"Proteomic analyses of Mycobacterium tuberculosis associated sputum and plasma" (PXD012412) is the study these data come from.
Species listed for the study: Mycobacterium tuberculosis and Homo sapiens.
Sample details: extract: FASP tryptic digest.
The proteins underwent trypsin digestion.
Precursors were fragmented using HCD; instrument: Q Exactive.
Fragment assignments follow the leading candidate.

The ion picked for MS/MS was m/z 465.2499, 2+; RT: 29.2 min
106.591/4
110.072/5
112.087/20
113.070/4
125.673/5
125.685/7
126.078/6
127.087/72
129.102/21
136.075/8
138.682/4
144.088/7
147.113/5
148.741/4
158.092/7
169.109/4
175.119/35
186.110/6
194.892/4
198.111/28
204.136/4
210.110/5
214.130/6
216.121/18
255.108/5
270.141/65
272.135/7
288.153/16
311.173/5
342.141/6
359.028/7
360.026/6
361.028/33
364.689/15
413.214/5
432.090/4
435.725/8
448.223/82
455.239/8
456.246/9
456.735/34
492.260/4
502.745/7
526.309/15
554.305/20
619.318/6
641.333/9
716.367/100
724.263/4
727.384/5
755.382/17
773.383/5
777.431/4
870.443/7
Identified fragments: 175.119 y1+ +R; 619.318 y6+; 716.367 y7+ +P; 214.130 b1+ +(+57.02)-R; 455.239 b4+ +PSG; 554.305 b5+ +V; 641.333 b6+ +S; 755.382 b7+ +N; 158.092 y1-NH3+; 272.135 y2-NH3+; 526.309 a5+; 727.384 a7+; 456.246 precursor-H2O++; 456.735 precursor-NH3++; 112.087 imm R-NH3
Ranked matches:
1. (+57.02)-RPSGVSNR (confidence 80%)